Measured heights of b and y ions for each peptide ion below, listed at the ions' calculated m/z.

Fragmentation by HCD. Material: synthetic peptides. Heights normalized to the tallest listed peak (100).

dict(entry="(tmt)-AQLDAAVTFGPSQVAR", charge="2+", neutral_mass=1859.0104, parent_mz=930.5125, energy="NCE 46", peak_mz=[1318.675, 1203.657, 1132.611, 1061.574, 999.567, 962.505, 898.520, 861.458, 799.451, 728.414, 714.389, 657.377, 542.350, 473.283, 429.266, 345.224, 301.207, 246.156, 175.119], intensity=[2, 13, 2, 2, 4, 4, 12, 6, 45, 48, 10, 100, 15, 5, 75, 8, 95, 12, 57], annotation=["y13", "b10", "y11", "y10", "b8", "y9", "b7", "y8", "b6", "b5", "y7", "b4", "b3", "y4", "b2", "y3", "b1", "y2", "y1"])

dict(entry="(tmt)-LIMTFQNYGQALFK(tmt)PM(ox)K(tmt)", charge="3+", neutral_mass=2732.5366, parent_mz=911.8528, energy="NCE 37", peak_mz=[1496.777, 1425.740, 1297.681, 1240.660, 1124.690, 1077.596, 1057.597, 977.622, 963.553, 886.003, 835.495, 747.449, 688.427, 654.909, 620.364, 619.391, 587.379, 562.849, 489.315, 456.338, 376.276, 343.254, 310.686], intensity=[6, 6, 7, 13, 4, 29, 22, 6, 32, 4, 31, 4, 60, 6, 47, 6, 76, 4, 7, 76, 43, 100, 3], annotation=["b11", "b10", "b9", "b8", "y5", "b7", "b14 2+", "y4", "b6", "y11 2+", "b5", "y9 2+", "b4", "y7 2+", "y3", "y6 2+", "b3", "y5 2+", "y4 2+", "b2", "y1", "b1", "y3 2+"])

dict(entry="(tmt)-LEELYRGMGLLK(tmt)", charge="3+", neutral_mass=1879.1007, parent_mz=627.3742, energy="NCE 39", peak_mz=[1391.755, 1278.671, 1033.588, 877.487, 847.527, 790.506, 769.434, 752.923, 714.424, 704.913, 696.381, 659.465, 640.392, 639.839, 611.329, 602.444, 601.339, 583.849, 545.808, 517.298, 502.318, 489.360, 472.297, 376.276, 343.254, 245.184], intensity=[1, 1, 1, 16, 36, 9, 30, 12, 46, 24, 15, 49, 43, 10, 5, 17, 61, 8, 6, 39, 8, 72, 35, 100, 36, 2], annotation=["b10", "b9", "b6", "b5", "y6", "y5", "y11 2+", "b11 2+", "b4", "y10 2+", "b10 2+", "y4", "y9 2+", "b9 2+", "b8 2+", "y3", "b3", "y8 2+", "b7 2+", "b6 2+", "y7 2+", "y2", "b2", "y1", "b1", "y2 2+"])

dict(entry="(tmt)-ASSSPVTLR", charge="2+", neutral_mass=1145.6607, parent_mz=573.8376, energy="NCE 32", peak_mz=[972.556, 859.472, 846.468, 759.436, 758.425, 672.404, 659.356, 585.372, 562.303, 488.319, 475.271, 389.251, 388.239, 380.222, 301.207, 288.203, 175.119], intensity=[30, 56, 49, 30, 63, 9, 2, 15, 58, 1, 12, 6, 13, 1, 36, 8, 100], annotation=["b8", "b7", "y8", "y7", "b6", "y6", "b5", "y5", "b4", "y4", "b3", "y3", "b2", "y7 2+", "b1", "y2", "y1"])

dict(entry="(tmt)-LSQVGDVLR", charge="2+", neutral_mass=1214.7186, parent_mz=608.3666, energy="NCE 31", peak_mz=[1041.614, 928.530, 873.479, 829.462, 786.447, 714.435, 658.388, 657.413, 559.320, 558.345, 502.298, 430.286, 387.271, 343.254, 288.203, 175.119], intensity=[26, 35, 34, 100, 4, 4, 8, 9, 5, 22, 2, 6, 51, 13, 3, 33], annotation=["b8", "b7", "y8", "b6", "y7", "b5", "y6", "b4", "y5", "b3", "y4", "b2", "y3", "b1", "y2", "y1"])

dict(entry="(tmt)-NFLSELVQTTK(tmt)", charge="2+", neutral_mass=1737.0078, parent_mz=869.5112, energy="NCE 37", peak_mz=[1394.809, 1362.747, 1261.699, 1247.741, 1160.651, 1134.657, 1047.625, 1032.593, 933.524, 918.582, 820.440, 805.498, 706.430, 691.398, 604.366, 578.371, 491.282, 477.323, 376.276, 344.213], intensity=[14, 2, 8, 20, 27, 49, 18, 54, 88, 33, 100, 51, 69, 36, 65, 60, 90, 46, 58, 83], annotation=["y10", "b10", "b9", "y9", "b8", "y8", "y7", "b7", "b6", "y6", "b5", "y5", "y4", "b4", "b3", "y3", "b2", "y2", "y1", "b1"])

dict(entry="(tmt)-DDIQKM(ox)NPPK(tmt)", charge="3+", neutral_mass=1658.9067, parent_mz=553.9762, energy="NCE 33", peak_mz=[1090.540, 831.460, 829.462, 701.367, 684.424, 600.852, 594.300, 573.308, 570.381, 545.774, 488.752, 480.281, 473.328, 460.224, 416.233, 415.234, 376.276, 345.197, 342.716, 285.694, 237.168], intensity=[3, 8, 32, 43, 28, 2, 11, 21, 100, 29, 12, 9, 79, 22, 4, 2, 42, 3, 3, 71, 6], annotation=["b7", "y5", "b5", "b4", "y4", "y8 2+", "b8 2+", "b3", "y3", "b7 2+", "b6 2+", "y6 2+", "y2", "b2", "y5 2+", "b5 2+", "y1", "b1", "y4 2+", "y3 2+", "y2 2+"])

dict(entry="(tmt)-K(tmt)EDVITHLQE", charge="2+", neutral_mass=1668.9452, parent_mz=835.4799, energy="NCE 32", peak_mz=[1281.757, 1144.698, 1043.650, 954.489, 930.566, 839.462, 831.498, 761.953, 716.471, 697.924, 641.382, 587.428, 572.853, 526.262, 522.329, 389.203, 276.119], intensity=[4, 22, 22, 2, 16, 4, 32, 31, 4, 39, 100, 10, 54, 13, 28, 4, 4], annotation=["b7", "b6", "b5", "y8", "b4", "y7", "b3", "b9 2+", "b2", "b8 2+", "b7 2+", "b1", "b6 2+", "y4", "b5 2+", "y3", "y2"])

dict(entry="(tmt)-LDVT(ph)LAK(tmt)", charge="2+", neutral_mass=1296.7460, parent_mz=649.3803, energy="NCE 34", peak_mz=[955.506, 922.485, 851.448, 840.479, 560.397, 557.350, 458.281, 447.313, 376.276, 343.254], intensity=[4, 5, 3, 4, 65, 28, 100, 45, 59, 37], annotation=["y6", "b6", "b5", "y5", "y3", "b3", "b2", "y2", "y1", "b1"])

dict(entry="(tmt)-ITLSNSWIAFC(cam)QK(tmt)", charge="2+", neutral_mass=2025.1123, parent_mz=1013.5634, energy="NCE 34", peak_mz=[1683.873, 1650.851, 1582.825, 1469.741, 1382.709, 1362.762, 1268.666, 1215.693, 1181.634, 1144.656, 1031.572, 995.555, 882.471, 845.493, 811.433, 758.461, 664.365, 644.418, 557.386, 504.334, 444.302, 376.276, 343.254], intensity=[20, 4, 9, 26, 15, 15, 17, 33, 22, 40, 46, 43, 100, 42, 59, 28, 62, 32, 42, 30, 57, 57, 74], annotation=["y12", "b12", "y11", "y10", "y9", "b10", "y8", "b9", "y7", "b8", "b7", "y6", "y5", "b6", "y4", "b5", "y3", "b4", "b3", "y2", "b2", "y1", "b1"])

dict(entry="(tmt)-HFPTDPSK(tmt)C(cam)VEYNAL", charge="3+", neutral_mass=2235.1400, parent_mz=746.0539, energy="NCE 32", peak_mz=[1409.730, 1053.030, 1017.511, 960.490, 878.958, 827.425, 814.437, 764.903, 712.398, 705.368, 684.887, 514.298, 506.258, 462.742, 414.216, 367.229, 356.703, 317.182, 306.179, 203.139, 132.102], intensity=[4, 6, 27, 28, 89, 81, 44, 29, 8, 7, 45, 66, 5, 5, 100, 36, 10, 8, 3, 19, 12], annotation=["y10", "b14 2+", "b13 2+", "b12 2+", "b11 2+", "b5", "b10 2+", "b9 2+", "b4", "y10 2+", "b8 2+", "b2", "b7 2+", "b6 2+", "b5 2+", "b1", "b4 2+", "y3", "b3 2+", "y2", "y1"])